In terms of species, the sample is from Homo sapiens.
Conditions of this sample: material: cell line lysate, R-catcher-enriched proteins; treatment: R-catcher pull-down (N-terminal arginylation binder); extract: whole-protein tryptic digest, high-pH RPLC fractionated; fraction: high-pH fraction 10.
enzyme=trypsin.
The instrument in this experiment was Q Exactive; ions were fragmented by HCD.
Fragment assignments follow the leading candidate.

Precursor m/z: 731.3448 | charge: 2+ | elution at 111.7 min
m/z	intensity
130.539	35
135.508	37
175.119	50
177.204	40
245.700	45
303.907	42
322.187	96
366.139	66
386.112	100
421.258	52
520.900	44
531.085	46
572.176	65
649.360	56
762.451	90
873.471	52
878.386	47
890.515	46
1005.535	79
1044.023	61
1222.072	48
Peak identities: 175.119 = y(1) +R; 322.187 = y(2) +F; 421.258 = y(3) +V; 649.360 = y(5) +EV; 762.451 = y(6) +I; 890.515 = y(7) +Q; 1005.535 = y(8) +D; 386.112 = b(3) +[-17.0265]-QNC[+57.0215]; 572.176 = b(5) +AD
Ranked matches:
* [-17.0265]-QNC[+57.0215]ADQIEVVFR (confidence 0.99)
Modified residues: cyclisation to pyroglutamate on the N-terminus and carbamidomethylation on C3; Molecular formula: C62H96N18O21S; Mass error: +2.2 ppm; Matched intensity: 53%; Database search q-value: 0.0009; Protein match: Large ribosomal subunit protein mL65 (MRPS30, Q9NP92); Species: Homo sapiens; Neutral mass: 1460.675 Da